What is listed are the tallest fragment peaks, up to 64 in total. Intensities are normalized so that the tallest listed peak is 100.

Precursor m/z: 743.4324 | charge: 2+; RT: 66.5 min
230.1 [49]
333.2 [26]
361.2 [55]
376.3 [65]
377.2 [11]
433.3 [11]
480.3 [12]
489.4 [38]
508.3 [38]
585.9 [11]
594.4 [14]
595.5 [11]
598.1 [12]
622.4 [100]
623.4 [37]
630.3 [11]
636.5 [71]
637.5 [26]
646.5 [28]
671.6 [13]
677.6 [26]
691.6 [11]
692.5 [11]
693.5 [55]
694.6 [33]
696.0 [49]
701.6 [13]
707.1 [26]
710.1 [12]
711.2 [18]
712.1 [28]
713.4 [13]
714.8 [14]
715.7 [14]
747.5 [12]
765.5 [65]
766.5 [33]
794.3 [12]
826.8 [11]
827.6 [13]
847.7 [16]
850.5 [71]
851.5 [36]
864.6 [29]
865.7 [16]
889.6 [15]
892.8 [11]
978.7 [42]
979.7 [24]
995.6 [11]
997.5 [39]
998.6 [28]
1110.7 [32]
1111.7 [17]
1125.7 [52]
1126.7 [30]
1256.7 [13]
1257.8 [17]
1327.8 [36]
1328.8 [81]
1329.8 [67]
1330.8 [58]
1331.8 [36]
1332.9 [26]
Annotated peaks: y1 +K[TMT6plex] 376.3 | y2 +L 489.4 | y3 +F 636.5 | y4 +E 765.5 | y5 +V 864.6 | y6 +N 978.7 | y7 +F 1125.7 | b1 +[TMT6plex]-M 361.2 | b2 +F 508.3 | b3 +N 622.4 | b5 +VE 850.5 | b6 +F 997.5 | b7 +L 1110.7 | y4-H2O 747.5 | a1 333.2 | a2 480.3 | a3 594.4 | y1 isotope 377.2 | b3 isotope 623.4 | y3 isotope 637.5 | y4 isotope 766.5 | b5 isotope 851.5 | y5 isotope 865.7 | y6 isotope 979.7 | b6 isotope 998.6 | b7 isotope 1111.7 | y7 isotope 1126.7
Best hit: [TMT6plex]-MFNVEFLK[TMT6plex]
Probability correct: 0.99
Mods: a TMT 6/10/11-plex tag on the N-terminus and a TMT 6/10/11-plex tag on K8; Molecular formula: C65[13C]8H114N12[15N]2O16S; Precursor mass error: +2.4 ppm; Explained intensity: 53%; Cleavages seen: 7 of 7; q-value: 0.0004; From protein: Cysteine synthase 1 (PECAL_5P10680, A0A8J2STB1); Protein's organism: Pelagomonas calceolata; Stretches of unproven order: none

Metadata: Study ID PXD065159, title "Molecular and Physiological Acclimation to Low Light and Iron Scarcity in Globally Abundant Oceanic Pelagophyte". Sample organism: Pelagomonas calceolata. The study examines how the marine pelagophyte Pelagomonas calceolata acclimates to combined iron and light limitation. Cultures grown at high or low light and iron replete, deplete, or iron-resupplied were sampled at day and night for TMT-labelled proteomics, pooled into five TMT 10-plex sets with internal reference channels and fractionated by high-pH chromatography. Sample conditions: strain: CCMP1756; material: cells; medium: Aquil synthetic seawater; mixed conditions: iron replete, deplete and resupply at high and low light, day and night, plus pooled reference; fraction: 9. The peptides result from digestion with trypsin. MS instrument: LTQ Orbitrap Velos | fragmentation: CID. Fragment masses are of low resolution, good to about 0.5 m/z.